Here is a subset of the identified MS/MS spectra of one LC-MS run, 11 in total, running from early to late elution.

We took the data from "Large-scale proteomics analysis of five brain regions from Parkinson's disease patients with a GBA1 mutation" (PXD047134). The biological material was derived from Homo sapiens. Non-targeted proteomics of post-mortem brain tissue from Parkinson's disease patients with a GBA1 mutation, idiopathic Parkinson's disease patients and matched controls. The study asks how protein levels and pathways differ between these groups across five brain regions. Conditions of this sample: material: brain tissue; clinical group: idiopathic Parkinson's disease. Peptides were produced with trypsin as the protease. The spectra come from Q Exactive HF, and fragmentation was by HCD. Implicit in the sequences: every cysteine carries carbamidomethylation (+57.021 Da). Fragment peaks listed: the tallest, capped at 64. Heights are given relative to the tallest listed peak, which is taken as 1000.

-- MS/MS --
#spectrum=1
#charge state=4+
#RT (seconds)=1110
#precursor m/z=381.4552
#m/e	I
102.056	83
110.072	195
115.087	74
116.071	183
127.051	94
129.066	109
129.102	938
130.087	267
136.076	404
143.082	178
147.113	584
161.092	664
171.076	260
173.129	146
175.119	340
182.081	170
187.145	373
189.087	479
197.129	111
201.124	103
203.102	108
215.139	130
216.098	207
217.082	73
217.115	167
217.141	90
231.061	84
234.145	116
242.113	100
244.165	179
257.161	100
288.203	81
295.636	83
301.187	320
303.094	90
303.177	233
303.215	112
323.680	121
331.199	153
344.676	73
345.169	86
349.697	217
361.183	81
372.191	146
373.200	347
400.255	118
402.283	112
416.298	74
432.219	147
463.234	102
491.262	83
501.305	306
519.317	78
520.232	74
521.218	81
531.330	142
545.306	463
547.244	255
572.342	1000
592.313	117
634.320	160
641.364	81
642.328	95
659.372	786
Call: AANRTPPKSPGDPSK
ID confidence: 90%
Modifications: none
Chemical formula: C64H107N21O22
Cleavages seen: 4 of 14
Assignments:
m/z 115.087: a2
m/z 129.102: y1-H2O
m/z 130.087: y1-NH3
m/z 143.082: b2
m/z 147.113: y1
m/z 217.115: y2-NH3
m/z 234.145: y2
m/z 331.199: y3
Looks chimeric with: TSATVGPK (2+, m/z 380.71): b2 189.087, y2 244.165, y3 301.187, y4 400.255, y5 501.305, y6 572.342, y7 659.372

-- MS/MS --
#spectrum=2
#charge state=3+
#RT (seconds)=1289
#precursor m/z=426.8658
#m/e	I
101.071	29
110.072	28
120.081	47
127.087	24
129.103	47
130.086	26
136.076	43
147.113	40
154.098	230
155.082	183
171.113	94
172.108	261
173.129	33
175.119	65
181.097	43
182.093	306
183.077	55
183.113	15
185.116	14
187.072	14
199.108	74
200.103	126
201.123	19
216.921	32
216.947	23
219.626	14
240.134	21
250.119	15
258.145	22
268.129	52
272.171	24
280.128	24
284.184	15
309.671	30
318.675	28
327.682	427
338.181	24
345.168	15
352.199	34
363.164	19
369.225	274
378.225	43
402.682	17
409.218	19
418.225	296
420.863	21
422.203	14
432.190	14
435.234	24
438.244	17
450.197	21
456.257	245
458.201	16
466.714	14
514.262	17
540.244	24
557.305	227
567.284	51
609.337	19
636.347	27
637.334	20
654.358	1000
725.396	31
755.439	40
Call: QAFQDQDDRR
ID confidence: 99%
Modifications: none
Chemical formula: C51H79N19O20
Cleavages seen: 5 of 9
Assignments:
m/z 101.071: a1
m/z 120.081: imm(F)
m/z 172.108: a2
m/z 175.119: y1
m/z 182.093: b2-H2O
m/z 183.077: b2-NH3
m/z 200.103: b2
m/z 345.168: y5^2+
m/z 402.682: y6^2+
m/z 420.863: prec-H2O^3+
m/z 458.201: b4-NH3
m/z 466.714: y7^2+
m/z 540.244: y8^2+
Looks chimeric with: QAPTSPPR (2+, m/z 427.23): y2 272.171, y3 369.225, y4 456.257, y5 557.305, y6 654.358, y7 725.396

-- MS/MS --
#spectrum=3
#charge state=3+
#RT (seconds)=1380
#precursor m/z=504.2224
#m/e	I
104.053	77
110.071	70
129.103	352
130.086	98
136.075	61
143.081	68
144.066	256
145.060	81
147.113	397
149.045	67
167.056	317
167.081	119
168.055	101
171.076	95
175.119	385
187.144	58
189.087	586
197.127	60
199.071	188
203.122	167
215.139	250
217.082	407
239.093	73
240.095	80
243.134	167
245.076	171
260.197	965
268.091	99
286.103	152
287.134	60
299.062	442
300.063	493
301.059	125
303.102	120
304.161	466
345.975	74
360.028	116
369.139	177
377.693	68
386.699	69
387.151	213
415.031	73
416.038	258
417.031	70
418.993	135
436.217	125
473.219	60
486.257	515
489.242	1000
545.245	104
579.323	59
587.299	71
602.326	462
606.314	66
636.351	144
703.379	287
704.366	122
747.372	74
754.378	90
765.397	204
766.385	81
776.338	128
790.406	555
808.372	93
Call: SGNYSGHSDGISSSR
ID confidence: 90%
Modifications: none
Chemical formula: C59H91N21O26
Cleavages seen: 7 of 14
Assignments:
m/z 110.071: imm(H)
m/z 136.075: imm(Y)
m/z 145.060: b2
m/z 175.119: y1
m/z 436.217: y4
m/z 473.219: y9^2+
m/z 545.245: y11^2+
m/z 606.314: y6
m/z 808.372: y8

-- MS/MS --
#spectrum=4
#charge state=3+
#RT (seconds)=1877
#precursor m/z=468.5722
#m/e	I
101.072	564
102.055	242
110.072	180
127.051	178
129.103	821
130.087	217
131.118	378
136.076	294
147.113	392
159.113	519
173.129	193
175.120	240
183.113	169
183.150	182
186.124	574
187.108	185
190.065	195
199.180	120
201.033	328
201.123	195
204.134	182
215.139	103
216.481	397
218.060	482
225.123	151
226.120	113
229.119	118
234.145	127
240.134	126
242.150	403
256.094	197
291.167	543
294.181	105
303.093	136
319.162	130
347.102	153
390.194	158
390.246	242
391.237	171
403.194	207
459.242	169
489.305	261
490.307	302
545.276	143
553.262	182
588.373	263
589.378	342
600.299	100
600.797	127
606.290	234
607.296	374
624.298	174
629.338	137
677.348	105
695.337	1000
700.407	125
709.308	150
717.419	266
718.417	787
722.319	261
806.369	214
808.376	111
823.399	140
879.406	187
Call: SVQPLADEDSKSK
ID confidence: 90%
Modifications: none
Chemical formula: C58H98N16O24
Cleavages seen: 6 of 12
Assignments:
m/z 101.072: imm(Q)
m/z 102.055: imm(E)
m/z 129.103: y1-H2O
m/z 130.087: y1-NH3
m/z 147.113: y1
m/z 159.113: a2
m/z 187.108: b2
m/z 234.145: y2
m/z 545.276: y10^2+
m/z 600.299: y11-H2O^2+
m/z 600.797: y11-NH3^2+
m/z 808.376: y7
m/z 879.406: y8
Looks chimeric with: LQAAYAGDK (2+, m/z 468.74): b2 242.150, y3 319.162, y5 553.262, y6 624.298, y7 695.337, y8 823.399

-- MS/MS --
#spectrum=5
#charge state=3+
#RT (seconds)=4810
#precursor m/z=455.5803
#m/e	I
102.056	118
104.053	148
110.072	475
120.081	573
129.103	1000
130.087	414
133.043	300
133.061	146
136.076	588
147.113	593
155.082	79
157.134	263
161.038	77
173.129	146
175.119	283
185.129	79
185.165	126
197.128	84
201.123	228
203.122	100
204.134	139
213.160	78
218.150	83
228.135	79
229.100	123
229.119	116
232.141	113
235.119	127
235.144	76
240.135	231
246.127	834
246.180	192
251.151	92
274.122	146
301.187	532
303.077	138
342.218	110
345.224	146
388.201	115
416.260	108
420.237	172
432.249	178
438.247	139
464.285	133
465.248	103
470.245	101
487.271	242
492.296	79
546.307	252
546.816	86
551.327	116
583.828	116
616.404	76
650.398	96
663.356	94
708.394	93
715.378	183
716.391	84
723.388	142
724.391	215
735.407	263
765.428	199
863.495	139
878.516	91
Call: CLVEKGDVAFVK
ID confidence: 99%
Modifications: only the fixed ones
Chemical formula: C61H101N15O18S
Cleavages seen: 7 of 11
Assignments:
m/z 102.056: imm(E)
m/z 120.081: imm(F)
m/z 129.103: y1-H2O
m/z 130.087: y1-NH3
m/z 133.043: a1
m/z 147.113: y1
m/z 197.128: y3^2+
m/z 246.127: a2
m/z 246.180: y2
m/z 274.122: b2
m/z 432.249: y8^2+
m/z 464.285: y4
m/z 546.307: y10^2+
m/z 735.407: y7
m/z 863.495: y8
Looks chimeric with: KQMVIDVLHPGK (3+, m/z 455.60): y2 204.134, y3 301.187, b3 388.201, y4 438.247, b4 487.271, y5 551.327, y6 650.398, b6 715.378, y7 765.428

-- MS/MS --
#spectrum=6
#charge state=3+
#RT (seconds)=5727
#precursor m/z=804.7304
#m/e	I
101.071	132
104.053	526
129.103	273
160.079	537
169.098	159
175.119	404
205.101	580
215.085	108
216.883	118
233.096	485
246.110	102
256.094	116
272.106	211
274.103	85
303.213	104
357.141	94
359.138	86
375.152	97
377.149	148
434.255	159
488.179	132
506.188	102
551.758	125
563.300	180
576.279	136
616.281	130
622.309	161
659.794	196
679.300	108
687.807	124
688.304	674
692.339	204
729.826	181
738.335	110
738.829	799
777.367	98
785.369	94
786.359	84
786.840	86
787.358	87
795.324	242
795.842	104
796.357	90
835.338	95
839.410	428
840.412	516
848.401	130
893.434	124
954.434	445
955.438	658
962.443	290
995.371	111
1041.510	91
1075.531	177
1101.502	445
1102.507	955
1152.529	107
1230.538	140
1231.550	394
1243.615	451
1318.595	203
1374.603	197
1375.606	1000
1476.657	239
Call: QQKPLEGEMQPAINAEDADLSK
ID confidence: 90%
Modifications: none
Chemical formula: C101H166N28O38S
Cleavages seen: 6 of 21
Assignments:
m/z 101.071: a1
m/z 104.053: imm(M)
m/z 129.103: y1-H2O
m/z 576.279: b10-H2O^2+
m/z 622.309: y12^2+
m/z 777.367: y7
m/z 848.401: y8
m/z 893.434: b8-NH3
m/z 962.443: y9
m/z 1041.510: b9
m/z 1075.531: y10
m/z 1152.529: b10-NH3
m/z 1243.615: y12
Looks chimeric with: MTGSEFDFEEMKR (2+, m/z 803.85): y1 175.119, b2 233.096, y2 303.213, b4 377.149, y3 434.255, b5 506.188, y4 563.300, y5 692.339, y6 839.410, y7 954.434, y8 1101.502, y11 1374.603

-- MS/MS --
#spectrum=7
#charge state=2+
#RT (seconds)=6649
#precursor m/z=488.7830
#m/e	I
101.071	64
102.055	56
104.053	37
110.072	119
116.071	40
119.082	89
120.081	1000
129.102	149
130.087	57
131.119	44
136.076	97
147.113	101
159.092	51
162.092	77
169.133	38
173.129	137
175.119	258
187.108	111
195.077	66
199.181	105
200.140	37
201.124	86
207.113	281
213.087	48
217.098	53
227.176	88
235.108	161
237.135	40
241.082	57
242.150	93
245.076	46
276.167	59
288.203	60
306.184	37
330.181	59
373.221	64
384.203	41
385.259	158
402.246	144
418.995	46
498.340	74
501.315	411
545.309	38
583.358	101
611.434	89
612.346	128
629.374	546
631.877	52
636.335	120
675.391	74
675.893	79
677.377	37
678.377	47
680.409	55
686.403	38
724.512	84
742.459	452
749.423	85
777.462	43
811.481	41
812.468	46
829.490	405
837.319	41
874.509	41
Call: FSLQVNIR
ID confidence: 99%
Modifications: none
Chemical formula: C44H73N13O12
Cleavages seen: 7 of 7
Assignments:
m/z 101.071: imm(Q)
m/z 120.081: imm(F)
m/z 173.129: SL-CO internal
m/z 175.119: y1
m/z 201.124: SL internal
m/z 207.113: a2
m/z 217.098: b2-H2O
m/z 235.108: b2
m/z 242.150: LQ internal
m/z 288.203: y2
m/z 330.181: b3-H2O
m/z 402.246: y3
m/z 501.315: y4
m/z 612.346: y5-NH3
m/z 629.374: y5
m/z 742.459: y6
m/z 811.481: y7-H2O
m/z 812.468: y7-NH3
m/z 829.490: y7

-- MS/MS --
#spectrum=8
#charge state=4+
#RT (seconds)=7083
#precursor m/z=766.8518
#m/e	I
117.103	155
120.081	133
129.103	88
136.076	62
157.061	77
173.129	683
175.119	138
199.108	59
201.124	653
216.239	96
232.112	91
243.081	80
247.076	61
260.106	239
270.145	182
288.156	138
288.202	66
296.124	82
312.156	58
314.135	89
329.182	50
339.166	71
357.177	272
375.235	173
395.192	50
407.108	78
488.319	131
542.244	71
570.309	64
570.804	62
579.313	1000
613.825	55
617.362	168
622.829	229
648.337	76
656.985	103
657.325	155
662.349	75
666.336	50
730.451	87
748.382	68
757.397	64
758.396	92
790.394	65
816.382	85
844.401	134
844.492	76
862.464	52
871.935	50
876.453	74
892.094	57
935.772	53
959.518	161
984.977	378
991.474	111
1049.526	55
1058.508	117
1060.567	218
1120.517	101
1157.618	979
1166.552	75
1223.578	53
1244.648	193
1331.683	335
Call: VCMDLNDTFPEYKETTEESIKETER
ID confidence: 90%
Modifications: only the fixed ones
Chemical formula: C129H202N32O50S2
Cleavages seen: 11 of 24
Assignments:
m/z 120.081: imm(F)
m/z 136.076: imm(Y)
m/z 175.119: y1
m/z 232.112: a2
m/z 260.106: b2
m/z 288.156: y7^3+
m/z 656.985: y16^3+
m/z 657.325: y16^3+ 13C
m/z 662.349: y5
m/z 758.396: y6-NH3
m/z 790.394: y13^2+
m/z 862.464: y7
m/z 871.935: y14^2+
m/z 892.094: y22^3+
m/z 935.772: y23^3+
m/z 984.977: y16^2+
m/z 1058.508: y17^2+
m/z 1166.552: y19^2+
m/z 1223.578: y20^2+
Looks chimeric with: SLSSPTDNLELSLR (2+, m/z 766.40): b2 201.124, y2 288.202, y3 375.235, y4 488.319, y5 617.362, y6 730.451, y7 844.492, y8 959.518, y9 1060.567, y10 1157.618, y11 1244.648, y12 1331.683

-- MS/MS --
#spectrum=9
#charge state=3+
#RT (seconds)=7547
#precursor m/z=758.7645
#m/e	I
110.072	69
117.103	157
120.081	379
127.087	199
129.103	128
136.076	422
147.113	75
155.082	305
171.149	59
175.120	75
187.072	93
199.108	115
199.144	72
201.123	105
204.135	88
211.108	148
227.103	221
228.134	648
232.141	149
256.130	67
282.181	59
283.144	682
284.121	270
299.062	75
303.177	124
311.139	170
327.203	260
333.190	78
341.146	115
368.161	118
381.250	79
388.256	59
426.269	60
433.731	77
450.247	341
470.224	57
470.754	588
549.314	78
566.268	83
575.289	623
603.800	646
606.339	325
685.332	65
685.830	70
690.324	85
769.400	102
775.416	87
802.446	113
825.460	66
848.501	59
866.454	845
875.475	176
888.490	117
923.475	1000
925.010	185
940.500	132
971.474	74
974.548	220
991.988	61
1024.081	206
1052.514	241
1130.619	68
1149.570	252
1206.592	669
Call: VQVVVTVLDYDKIGKNDAIGK
ID confidence: 90%
Modifications: none
Chemical formula: C102H172N26O32
Cleavages seen: 9 of 20
Assignments:
m/z 129.103: y1-H2O
m/z 136.076: imm(Y)
m/z 147.113: y1
m/z 204.135: y2
m/z 211.108: b2-NH3
m/z 228.134: b2
m/z 327.203: b3
m/z 388.256: y4
m/z 426.269: b4
m/z 775.416: y14^2+
m/z 802.446: y8
m/z 875.475: y16^2+
m/z 925.010: y17^2+
m/z 974.548: y18^2+
m/z 1024.081: y19^2+
Looks chimeric with: FYGPEGPYGVFAGR (2+, m/z 758.87): y1 175.120, y2 232.141, y3 303.177, b2 311.139, b3 368.161, y4 450.247, y5 549.314, y6 606.339, y7 769.400, y8 866.454, y9 923.475, y10 1052.514, y11 1149.570, y12 1206.592

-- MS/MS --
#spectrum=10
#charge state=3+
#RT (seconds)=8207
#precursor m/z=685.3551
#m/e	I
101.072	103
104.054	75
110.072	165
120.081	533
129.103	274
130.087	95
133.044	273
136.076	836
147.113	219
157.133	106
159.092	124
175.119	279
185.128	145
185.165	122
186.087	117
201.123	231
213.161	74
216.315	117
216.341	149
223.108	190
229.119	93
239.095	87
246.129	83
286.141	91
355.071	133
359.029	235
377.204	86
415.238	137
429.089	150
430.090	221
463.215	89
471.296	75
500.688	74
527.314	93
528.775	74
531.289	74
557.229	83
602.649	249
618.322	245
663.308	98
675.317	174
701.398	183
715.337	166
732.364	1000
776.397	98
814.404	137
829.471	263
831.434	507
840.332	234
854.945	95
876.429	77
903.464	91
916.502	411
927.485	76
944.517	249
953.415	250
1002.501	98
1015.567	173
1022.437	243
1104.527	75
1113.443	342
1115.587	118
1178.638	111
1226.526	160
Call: ANSFVGTAQYVSPELLTEK
ID confidence: 90%
Modifications: none
Chemical formula: C92H144N22O31
Cleavages seen: 7 of 18
Assignments:
m/z 101.072: imm(Q)
m/z 120.081: imm(F)
m/z 129.103: y1-H2O
m/z 130.087: y1-NH3
m/z 136.076: imm(Y)
m/z 147.113: y1
m/z 186.087: b2
m/z 377.204: y3
m/z 415.238: y7^2+
m/z 829.471: y7
m/z 876.429: b9
m/z 916.502: y8
m/z 1015.567: y9
m/z 1178.638: y10
Looks chimeric with: GYGHYFDLCLVNSNLER (3+, m/z 686.33): y1 175.119, y4 531.289, y5 618.322, y6 732.364, y7 831.434, b7 840.332, y8 944.517, b8 953.415, b9 1113.443, b10 1226.526

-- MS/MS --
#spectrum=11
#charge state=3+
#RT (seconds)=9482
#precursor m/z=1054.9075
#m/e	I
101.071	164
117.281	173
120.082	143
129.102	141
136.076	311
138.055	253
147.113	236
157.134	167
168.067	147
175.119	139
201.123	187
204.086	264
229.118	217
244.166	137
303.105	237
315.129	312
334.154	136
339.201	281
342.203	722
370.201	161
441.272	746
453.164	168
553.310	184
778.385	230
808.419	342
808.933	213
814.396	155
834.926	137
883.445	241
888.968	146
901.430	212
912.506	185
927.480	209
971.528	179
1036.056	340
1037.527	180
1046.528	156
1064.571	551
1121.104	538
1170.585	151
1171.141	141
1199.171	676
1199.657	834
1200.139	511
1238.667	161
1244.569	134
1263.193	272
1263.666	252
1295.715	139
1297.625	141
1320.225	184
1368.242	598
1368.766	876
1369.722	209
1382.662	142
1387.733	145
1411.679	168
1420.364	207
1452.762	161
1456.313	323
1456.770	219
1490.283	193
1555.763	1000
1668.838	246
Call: IAGDAPLQGVLGGALTIPCHVHYLRPPPSR
ID confidence: 90%
Modifications: only the fixed ones
Chemical formula: C142H228N42O38S
Cleavages seen: 10 of 29
Assignments:
m/z 101.071: imm(Q)
m/z 136.076: imm(Y)
m/z 157.134: a2
m/z 175.119: y1
m/z 315.129: AGDA internal
m/z 339.201: PLQ internal
m/z 553.310: y5
m/z 808.419: y13^2+
m/z 971.528: b20^2+
m/z 1036.056: y18^2+
m/z 1064.571: y19^2+
m/z 1121.104: y20^2+
m/z 1199.171: y22^2+
m/z 1263.193: y23^2+
m/z 1368.242: y25^2+
m/z 1452.762: y27-NH3^2+